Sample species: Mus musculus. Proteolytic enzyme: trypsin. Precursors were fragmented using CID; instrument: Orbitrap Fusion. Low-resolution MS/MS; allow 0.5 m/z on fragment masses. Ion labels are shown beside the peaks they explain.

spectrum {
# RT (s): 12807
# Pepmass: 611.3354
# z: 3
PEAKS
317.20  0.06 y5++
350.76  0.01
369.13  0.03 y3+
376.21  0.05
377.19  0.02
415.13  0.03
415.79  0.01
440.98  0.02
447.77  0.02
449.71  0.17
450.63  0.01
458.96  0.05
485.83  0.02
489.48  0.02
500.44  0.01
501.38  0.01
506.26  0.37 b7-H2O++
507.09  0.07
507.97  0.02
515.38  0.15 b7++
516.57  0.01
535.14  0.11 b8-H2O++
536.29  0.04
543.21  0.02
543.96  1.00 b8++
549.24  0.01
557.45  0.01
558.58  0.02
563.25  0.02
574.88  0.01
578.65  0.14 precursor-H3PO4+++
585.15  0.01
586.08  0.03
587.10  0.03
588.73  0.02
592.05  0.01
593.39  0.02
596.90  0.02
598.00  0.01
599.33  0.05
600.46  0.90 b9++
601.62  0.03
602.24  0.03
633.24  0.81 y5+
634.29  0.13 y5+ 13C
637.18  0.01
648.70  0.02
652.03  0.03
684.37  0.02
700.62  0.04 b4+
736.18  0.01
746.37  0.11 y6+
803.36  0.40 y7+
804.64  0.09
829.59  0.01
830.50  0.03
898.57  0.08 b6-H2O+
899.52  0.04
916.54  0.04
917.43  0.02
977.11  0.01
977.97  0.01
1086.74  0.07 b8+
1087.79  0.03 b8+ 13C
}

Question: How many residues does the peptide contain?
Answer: Number of residues: 14.

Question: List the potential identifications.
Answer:
- (tmt)-IPFLESLGLPS(ph)PPR	99%

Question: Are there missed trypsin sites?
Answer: No missed sites.

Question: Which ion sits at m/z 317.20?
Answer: m/z 317.20 is identified as y5++, representing the last 5 residues (PSPPR), charge 2+.

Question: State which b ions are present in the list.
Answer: b4, b7, b8 and b9.

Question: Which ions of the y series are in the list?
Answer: y3, y5, y6 and y7.